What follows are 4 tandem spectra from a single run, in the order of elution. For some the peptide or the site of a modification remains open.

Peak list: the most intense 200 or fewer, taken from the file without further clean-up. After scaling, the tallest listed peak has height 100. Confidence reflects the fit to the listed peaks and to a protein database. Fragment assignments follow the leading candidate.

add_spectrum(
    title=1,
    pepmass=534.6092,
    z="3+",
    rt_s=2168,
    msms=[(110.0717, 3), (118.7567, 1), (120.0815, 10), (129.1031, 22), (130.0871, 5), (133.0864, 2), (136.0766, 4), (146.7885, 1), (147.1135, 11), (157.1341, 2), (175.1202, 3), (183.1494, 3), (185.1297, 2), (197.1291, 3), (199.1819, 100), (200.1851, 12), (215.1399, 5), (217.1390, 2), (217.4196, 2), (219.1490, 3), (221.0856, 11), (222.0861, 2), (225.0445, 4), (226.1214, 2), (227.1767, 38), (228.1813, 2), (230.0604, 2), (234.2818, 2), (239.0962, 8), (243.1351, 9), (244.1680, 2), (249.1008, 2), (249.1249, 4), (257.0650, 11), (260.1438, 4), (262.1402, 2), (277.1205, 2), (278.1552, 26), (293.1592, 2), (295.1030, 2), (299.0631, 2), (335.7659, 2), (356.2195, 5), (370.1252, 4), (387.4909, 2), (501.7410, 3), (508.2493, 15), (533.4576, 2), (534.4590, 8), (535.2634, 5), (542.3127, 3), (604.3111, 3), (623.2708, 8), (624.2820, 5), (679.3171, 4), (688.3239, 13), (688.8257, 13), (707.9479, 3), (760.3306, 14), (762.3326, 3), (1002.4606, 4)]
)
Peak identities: 147.11 -> y1 +K; 278.16 -> y2 +M; 508.25 -> y4 +TE; 623.27 -> y5 +D; 760.33 -> y6 +H; 1002.46 -> y8 +NK; 501.74 -> y8++; 688.32 -> y11++ +ELM; 227.18 -> b2 +LL; 356.22 -> b3 +E; 129.10 -> y1-H2O; 130.09 -> y1-NH3; 260.14 -> y2-H2O; 679.32 -> y11-H2O++; 199.18 -> a2; 215.14 -> internal LE-CO; 243.14 -> internal LE; 110.07 -> H immonium; 200.19 -> a2 13C; 228.18 -> b2 13C; 688.83 -> y11++ 13C
Sequences that fit:
* LLELMNKHDTEMK - 0.99
Mods: none; Source protein: Dual specificity tyrosine-phosphorylation-regulated kinase 1A (DYRK1A, Q13627); Position in protein: 206-218; Precursor neutral mass: 1600.806 Da

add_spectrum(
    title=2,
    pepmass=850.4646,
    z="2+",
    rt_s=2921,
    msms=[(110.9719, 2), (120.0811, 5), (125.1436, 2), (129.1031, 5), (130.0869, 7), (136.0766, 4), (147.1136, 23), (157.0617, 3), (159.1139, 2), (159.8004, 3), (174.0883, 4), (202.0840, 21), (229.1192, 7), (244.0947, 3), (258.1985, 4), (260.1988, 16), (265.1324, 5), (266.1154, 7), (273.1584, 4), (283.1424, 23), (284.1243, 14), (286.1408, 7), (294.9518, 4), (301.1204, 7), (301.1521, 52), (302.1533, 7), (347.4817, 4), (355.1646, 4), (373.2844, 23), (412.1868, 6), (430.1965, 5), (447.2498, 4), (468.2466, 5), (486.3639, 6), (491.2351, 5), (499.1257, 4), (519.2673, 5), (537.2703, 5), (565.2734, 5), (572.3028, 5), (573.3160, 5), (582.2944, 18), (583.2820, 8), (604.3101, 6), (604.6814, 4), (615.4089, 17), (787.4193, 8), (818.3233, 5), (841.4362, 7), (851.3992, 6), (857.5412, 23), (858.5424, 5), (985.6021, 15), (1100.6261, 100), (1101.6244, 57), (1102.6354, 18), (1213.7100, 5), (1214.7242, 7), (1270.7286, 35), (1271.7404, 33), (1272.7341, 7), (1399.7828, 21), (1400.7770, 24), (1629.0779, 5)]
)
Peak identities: 147.11 -> y1 +K; 260.20 -> y2 +I; 373.28 -> y3 +I; 486.36 -> y4 +I; 615.41 -> y5 +E; 857.54 -> y7 +EI; 985.60 -> y8 +Q; 1100.63 -> y9 +N(+0.98); 1213.71 -> y10 +L; 1270.73 -> y11 +G; 1399.78 -> y12 +E; 202.08 -> b2 +NS; 301.15 -> b3 +V; 430.20 -> b4 +E; 129.10 -> y1-H2O; 130.09 -> y1-NH3; 283.14 -> b3-H2O; 284.12 -> b3-NH3; 412.19 -> b4-H2O; 582.29 -> b6-H2O; 583.28 -> b6-NH3; 174.09 -> a2; 273.16 -> a3; 229.12 -> internal VE; 244.09 -> internal N(+0.98)Q; 286.14 -> internal VEG; 302.15 -> b3 13C; 858.54 -> y7 13C; 1101.62 -> y9 13C; 1102.64 -> y9 13C2; 1271.74 -> y11 13C; 1272.73 -> y11 13C2; 1400.78 -> y12 13C
Sequences that fit:
* NSVEGLN(+0.98)QEIEIIIK - 0.95
Mods: deamidation on N7; Source protein: Protein FAM117B (FAM117B, Q6P1L5); Position in protein: 344-358; Precursor neutral mass: 1698.915 Da

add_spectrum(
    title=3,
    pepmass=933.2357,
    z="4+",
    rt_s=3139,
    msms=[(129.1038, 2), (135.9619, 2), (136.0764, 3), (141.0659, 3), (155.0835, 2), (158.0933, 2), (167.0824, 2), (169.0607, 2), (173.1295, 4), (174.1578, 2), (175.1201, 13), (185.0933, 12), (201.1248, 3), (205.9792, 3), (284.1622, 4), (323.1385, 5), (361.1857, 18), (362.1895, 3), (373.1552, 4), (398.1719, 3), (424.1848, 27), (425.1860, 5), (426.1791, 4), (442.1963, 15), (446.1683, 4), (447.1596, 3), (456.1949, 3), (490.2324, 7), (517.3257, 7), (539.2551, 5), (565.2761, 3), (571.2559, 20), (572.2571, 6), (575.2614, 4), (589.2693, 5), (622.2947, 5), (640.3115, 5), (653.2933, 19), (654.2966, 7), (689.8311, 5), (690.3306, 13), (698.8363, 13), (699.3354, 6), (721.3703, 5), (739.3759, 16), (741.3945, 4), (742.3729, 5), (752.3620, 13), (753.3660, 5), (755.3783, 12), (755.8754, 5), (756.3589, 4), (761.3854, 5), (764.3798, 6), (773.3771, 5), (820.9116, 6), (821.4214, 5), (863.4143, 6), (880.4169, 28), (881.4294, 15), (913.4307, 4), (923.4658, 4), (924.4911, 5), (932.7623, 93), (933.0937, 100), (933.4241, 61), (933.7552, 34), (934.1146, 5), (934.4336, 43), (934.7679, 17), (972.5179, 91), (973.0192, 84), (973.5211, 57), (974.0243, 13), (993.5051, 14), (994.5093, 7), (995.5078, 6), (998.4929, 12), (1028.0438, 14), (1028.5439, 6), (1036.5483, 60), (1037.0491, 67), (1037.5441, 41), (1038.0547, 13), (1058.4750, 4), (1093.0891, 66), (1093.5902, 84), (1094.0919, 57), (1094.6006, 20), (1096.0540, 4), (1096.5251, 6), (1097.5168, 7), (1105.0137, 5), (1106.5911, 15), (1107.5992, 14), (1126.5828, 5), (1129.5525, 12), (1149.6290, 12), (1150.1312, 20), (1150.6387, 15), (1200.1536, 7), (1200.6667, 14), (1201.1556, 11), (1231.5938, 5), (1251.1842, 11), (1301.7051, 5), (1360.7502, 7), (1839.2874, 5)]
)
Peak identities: 175.12 -> y1 +R; 517.33 -> y4 +RVS; 972.52 -> y18++; 1036.55 -> y19++ +Q; 1093.09 -> y20++ +L; 1149.63 -> y21++ +L; 1200.15 -> y22++ +T; 426.18 -> b5; 539.26 -> b6 +L; 640.31 -> b7 +T; 739.38 -> b8 +V; 998.49 -> b11 +TTG; 1129.55 -> b12 +M; 565.28 -> b12++; 773.38 -> b16++; 158.09 -> y1-NH3; 1028.04 -> y19-NH3++; 622.29 -> b7-H2O; 721.37 -> b8-H2O; 361.19 -> b8-H2O++; 923.47 -> b10-H2O; 764.38 -> b16-H2O++; 820.91 -> b17-H2O++; 173.13 -> internal SL-CO; 201.12 -> internal SL; 973.02 -> y18++ 13C; 973.52 -> y18++ 13C2; 974.02 -> y18++ 13C3; 1028.54 -> y19-NH3++ 13C; 1037.05 -> y19++ 13C; 1037.54 -> y19++ 13C2; 1038.05 -> y19++ 13C3; 1093.59 -> y20++ 13C; 1094.09 -> y20++ 13C2; 1094.60 -> y20++ 13C3; 1150.13 -> y21++ 13C; 1150.64 -> y21++ 13C2
Sequences that fit:
* GSGHSLTVTTGMTTTLLQPIAVASLSTNTEQDRVSR - 0.90
Mods: none; Source protein: Protein FAM117B (FAM117B, Q6P1L5); Position in protein: 531-566; Precursor neutral mass: 3728.914 Da

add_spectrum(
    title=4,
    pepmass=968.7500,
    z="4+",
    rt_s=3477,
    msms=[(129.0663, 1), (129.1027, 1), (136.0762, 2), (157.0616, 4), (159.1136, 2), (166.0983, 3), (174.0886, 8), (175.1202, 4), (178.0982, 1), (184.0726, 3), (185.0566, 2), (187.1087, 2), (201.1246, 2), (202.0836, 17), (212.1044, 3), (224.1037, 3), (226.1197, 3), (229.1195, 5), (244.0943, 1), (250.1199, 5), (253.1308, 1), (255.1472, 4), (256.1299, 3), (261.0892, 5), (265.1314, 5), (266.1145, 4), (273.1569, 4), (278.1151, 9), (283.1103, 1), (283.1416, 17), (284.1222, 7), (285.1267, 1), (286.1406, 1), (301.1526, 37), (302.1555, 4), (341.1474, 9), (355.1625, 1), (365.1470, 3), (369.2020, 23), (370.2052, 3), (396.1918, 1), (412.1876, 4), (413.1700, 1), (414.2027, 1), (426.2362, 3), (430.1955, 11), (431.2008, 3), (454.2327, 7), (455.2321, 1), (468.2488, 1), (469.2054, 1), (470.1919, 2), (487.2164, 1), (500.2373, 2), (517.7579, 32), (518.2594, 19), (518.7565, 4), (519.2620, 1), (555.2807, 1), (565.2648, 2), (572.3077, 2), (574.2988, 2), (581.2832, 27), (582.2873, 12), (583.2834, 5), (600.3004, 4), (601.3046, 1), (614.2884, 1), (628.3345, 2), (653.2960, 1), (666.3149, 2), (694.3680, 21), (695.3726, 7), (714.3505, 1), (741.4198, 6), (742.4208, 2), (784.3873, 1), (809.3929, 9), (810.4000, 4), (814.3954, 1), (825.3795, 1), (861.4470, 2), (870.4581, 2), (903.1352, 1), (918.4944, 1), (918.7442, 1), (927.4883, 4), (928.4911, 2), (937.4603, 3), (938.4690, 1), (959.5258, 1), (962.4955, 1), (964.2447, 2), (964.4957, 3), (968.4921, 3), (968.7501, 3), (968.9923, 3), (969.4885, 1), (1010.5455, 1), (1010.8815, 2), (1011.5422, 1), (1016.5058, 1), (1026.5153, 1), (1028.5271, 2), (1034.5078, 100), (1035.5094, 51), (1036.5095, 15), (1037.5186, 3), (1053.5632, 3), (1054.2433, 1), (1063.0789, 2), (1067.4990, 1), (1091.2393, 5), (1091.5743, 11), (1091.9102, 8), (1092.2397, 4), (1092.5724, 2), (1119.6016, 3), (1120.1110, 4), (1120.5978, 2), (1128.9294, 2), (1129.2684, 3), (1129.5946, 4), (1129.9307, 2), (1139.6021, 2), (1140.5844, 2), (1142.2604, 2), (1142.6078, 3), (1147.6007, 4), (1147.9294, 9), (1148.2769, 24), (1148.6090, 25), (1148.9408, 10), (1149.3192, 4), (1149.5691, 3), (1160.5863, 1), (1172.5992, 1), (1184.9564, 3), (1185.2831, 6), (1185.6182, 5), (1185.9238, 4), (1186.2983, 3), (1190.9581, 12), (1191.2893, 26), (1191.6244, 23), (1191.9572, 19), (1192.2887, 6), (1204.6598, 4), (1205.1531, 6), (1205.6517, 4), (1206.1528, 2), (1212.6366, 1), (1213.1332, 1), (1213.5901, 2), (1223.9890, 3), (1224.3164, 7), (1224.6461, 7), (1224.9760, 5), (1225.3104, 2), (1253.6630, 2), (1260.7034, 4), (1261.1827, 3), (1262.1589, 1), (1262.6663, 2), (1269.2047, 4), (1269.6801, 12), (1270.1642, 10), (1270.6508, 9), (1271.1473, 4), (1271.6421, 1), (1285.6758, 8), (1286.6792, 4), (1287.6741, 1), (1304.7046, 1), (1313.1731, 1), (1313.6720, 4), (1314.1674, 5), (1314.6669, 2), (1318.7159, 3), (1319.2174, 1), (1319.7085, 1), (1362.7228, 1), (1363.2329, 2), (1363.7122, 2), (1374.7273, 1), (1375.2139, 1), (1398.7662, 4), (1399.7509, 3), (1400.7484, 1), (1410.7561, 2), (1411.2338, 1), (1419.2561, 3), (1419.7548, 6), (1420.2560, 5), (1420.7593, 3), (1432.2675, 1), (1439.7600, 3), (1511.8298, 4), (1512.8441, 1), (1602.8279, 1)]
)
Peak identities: 175.12 -> y1 +R; 369.20 -> y3 +GH; 581.28 -> y5 +PD; 694.37 -> y6 +I; 809.39 -> y7 +D; 937.46 -> y8 +Q; 1034.51 -> y9 +P; 517.76 -> y9++; 1147.60 -> y10 +I; 574.30 -> y10++; 1160.59 -> y20++; 1053.56 -> y27+++; 1091.57 -> y28+++ +N; 1148.28 -> y30+++ +GL; 202.08 -> b2 +NS; 301.15 -> b3 +V; 430.20 -> b4 +E; 487.22 -> b5 +G; 600.30 -> b6 +L; 714.35 -> b7 +N; 1213.59 -> b11; 1439.76 -> b13 +II; 396.19 -> y7-H2O++; 1016.51 -> y9-H2O; 184.07 -> b2-H2O; 185.06 -> b2-NH3; 283.14 -> b3-H2O; 284.12 -> b3-NH3; 412.19 -> b4-H2O; 413.17 -> b4-NH3; 469.21 -> b5-H2O; 470.19 -> b5-NH3; 583.28 -> b6-NH3; 825.38 -> b8-NH3; 1067.50 -> b10-NH3; 1410.76 -> b25-H2O++; 1411.23 -> b25-NH3++; 174.09 -> a2; 273.16 -> a3; 572.31 -> a6; 964.24 -> p-H2O++++; 964.50 -> p-NH3++++; 968.75 -> p++++; 159.11 -> internal SV-CO; 187.11 -> internal SV; 201.12 -> internal VE-CO; 226.12 -> internal PQ; 229.12 -> internal VE; 244.09 -> internal QD; 286.14 -> internal VEG; 341.15 -> internal PQD; 414.20 -> internal EGLN; 454.23 -> internal IPQD; 500.24 -> internal QEIE; 666.31 -> internal PQDIPD; 285.13 -> b3-NH3 13C; 302.16 -> b3 13C; 370.21 -> y3 13C; 431.20 -> b4 13C; 455.23 -> internal IPQD 13C; 518.26 -> y9++ 13C; 518.76 -> y9++ 13C2; 519.26 -> y9++ 13C3; 582.29 -> y5 13C; 601.30 -> b6 13C; 695.37 -> y6 13C; 810.40 -> y7 13C; 938.47 -> y8 13C; 968.99 -> p++++ 13C; 1035.51 -> y9 13C; 1036.51 -> y9 13C2; 1037.52 -> y9 13C3; 1091.91 -> y28+++ 13C; 1092.24 -> y28+++ 13C2; 1092.57 -> y28+++ 13C3; 1148.61 -> y30+++ 13C; 1148.94 -> y30+++ 13C2
Sequences that fit:
* NSVEGLNQEIEIIIKETGEKEEQ(+0.98)LIPQDIPDGHR - 0.80
Precursor neutral mass: 3870.971 Da

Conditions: Taxonomy: Homo sapiens. For digestion, trypsin was used. Fragmentation | HCD.